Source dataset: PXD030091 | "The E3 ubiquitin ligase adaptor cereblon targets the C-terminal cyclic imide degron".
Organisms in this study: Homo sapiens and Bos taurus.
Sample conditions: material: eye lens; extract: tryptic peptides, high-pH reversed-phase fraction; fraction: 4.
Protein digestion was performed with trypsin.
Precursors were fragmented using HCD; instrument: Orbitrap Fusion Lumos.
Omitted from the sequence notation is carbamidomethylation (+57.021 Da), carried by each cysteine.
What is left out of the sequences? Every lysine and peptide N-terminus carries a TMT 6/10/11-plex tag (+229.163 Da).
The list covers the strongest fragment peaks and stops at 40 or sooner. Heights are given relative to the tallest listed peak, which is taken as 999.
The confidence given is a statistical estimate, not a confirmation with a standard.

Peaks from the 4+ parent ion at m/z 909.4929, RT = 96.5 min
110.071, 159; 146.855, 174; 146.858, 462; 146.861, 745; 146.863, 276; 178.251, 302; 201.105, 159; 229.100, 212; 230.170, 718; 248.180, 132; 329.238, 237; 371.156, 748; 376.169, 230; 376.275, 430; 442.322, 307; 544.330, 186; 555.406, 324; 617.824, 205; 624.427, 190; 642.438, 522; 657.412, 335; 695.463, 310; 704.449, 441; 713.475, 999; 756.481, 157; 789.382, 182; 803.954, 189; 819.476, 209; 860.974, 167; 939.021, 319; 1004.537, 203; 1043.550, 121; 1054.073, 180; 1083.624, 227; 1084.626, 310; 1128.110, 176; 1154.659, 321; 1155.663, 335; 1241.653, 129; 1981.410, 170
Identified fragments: 376.275 is y1 +K | 704.449 is y4 +NTL | 819.476 is y5 +N(deam) | 329.238 is b1 +V | 442.322 is b2 +I | 555.406 is b3 +I | 642.438 is b4 +S | 713.475 is b5 +A | 1083.624 is b9 | 1154.659 is b10 +A | 624.427 is b4-H2O | 695.463 is b5-H2O | 371.156 is int(PSAD) | 376.169 is int(PMF) | 110.071 is imm. H | 230.170 is tag ion | 1155.663 is b10 13C
Assignment: VIISAPSADAPMFVMGVNHEKYN(deam)NTLK (prob. 80%)